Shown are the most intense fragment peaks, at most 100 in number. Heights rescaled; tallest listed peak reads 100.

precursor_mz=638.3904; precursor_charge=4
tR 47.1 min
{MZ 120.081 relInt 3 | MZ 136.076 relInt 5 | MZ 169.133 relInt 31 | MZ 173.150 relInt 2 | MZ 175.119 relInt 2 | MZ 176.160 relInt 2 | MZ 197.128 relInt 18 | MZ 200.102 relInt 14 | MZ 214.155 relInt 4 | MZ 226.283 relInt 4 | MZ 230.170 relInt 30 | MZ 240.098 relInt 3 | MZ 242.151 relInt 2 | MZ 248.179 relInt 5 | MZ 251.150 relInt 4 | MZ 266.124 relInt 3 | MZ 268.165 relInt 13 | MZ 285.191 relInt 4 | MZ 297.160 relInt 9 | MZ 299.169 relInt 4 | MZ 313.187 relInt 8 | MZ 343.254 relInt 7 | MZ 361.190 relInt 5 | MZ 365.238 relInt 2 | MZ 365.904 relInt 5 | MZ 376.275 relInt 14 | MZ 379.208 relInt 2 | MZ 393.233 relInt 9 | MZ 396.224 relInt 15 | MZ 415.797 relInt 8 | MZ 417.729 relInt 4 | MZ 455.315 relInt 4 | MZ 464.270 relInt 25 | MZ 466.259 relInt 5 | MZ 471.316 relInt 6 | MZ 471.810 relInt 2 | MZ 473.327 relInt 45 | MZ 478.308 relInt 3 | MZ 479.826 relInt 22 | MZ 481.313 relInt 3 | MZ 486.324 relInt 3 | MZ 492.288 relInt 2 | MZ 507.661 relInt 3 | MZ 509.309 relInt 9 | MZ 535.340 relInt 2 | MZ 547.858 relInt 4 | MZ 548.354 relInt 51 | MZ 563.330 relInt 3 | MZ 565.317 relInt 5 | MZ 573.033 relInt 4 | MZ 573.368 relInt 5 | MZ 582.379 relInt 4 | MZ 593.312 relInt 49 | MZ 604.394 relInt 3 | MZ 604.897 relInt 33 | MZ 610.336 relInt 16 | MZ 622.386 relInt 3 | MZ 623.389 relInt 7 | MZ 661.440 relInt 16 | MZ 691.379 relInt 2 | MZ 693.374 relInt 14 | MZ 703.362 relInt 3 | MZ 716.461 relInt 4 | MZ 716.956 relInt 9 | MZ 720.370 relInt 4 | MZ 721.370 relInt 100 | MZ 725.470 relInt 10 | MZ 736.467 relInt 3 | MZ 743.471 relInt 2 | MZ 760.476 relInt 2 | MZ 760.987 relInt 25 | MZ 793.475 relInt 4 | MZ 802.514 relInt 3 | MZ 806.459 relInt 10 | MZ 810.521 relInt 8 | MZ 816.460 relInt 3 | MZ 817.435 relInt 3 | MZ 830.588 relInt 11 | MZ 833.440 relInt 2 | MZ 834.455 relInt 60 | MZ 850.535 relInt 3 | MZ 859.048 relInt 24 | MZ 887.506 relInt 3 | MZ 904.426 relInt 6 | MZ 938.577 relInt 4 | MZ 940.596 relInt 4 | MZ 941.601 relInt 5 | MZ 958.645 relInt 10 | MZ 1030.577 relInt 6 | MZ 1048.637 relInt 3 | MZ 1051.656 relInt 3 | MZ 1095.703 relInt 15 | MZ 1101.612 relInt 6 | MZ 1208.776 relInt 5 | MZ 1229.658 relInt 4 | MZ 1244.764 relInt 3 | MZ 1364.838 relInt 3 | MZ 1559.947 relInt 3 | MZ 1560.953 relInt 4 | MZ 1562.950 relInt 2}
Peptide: [+229.1629]-YAEQLPVAQIIHQK[+229.1629]PK[+229.1629], probability 99%
Modifications: a TMT 6/10/11-plex tag on the N-terminus, a TMT 6/10/11-plex tag on K14 and a TMT 6/10/11-plex tag on K16 | Monoisotopic mass: 2549.5302 Da | Precursor mass error: +0.9 ppm | Bonds covered: 15 of 15 | From protein: GPI-anchor transamidase (PIGK, Q92643)
Labelled peaks: Imm-Y (136.076), int. PV-CO (169.133), int. PV (197.128), int. AQ (200.102), int. QL-CO (214.155), intact tag (230.170), int. QL (242.151), int. IH (251.150), int. HQ (266.124), int. PVA (268.165), int. VAQ (299.169), int. AQI (313.187), a1 (365.238), y5^3 (365.904), y1 (376.275), int. IHQ (379.208), b1 (393.233), int. PVAQ (396.224), y3^2 (415.797), y2-H2O (455.315), b2 (464.270), y4-NH3^2 (471.316), y2 (473.327), y4^2 (479.826), int. QK[+229.1629] (486.324), y9^3 (507.661), int. PVAQI (509.309), y5^2 (548.354), a3 (565.317), y11^3 (573.033), y11^3 isotope (573.368), b3 (593.312), y6^2 (604.897), y7^2 (661.440), a4 (693.374), b4-H2O (703.362), y8-NH3^2 (716.956), b4 (721.370), y8^2 (725.470), int. IHQK[+229.1629] (736.467), y9^2 (760.987), a5 (806.459), y10^2 (810.521), b5-NH3 (817.435), y3 (830.588), b5 (834.455), y11-NH3^2 (850.535), y11^2 (859.048), y4 (958.645), b7 (1030.577), y5 (1095.703), b8 (1101.612), y6 (1208.776)

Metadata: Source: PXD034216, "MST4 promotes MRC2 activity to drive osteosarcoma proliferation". The analysed material came from Homo sapiens. Sample details: strain: SaOS-2; material: osteosarcoma cells; tmt mix: MST4 overexpression and empty vector control, three replicates each. The digest was prepared with trypsin. How were the spectra acquired? On Orbitrap Fusion, using HCD.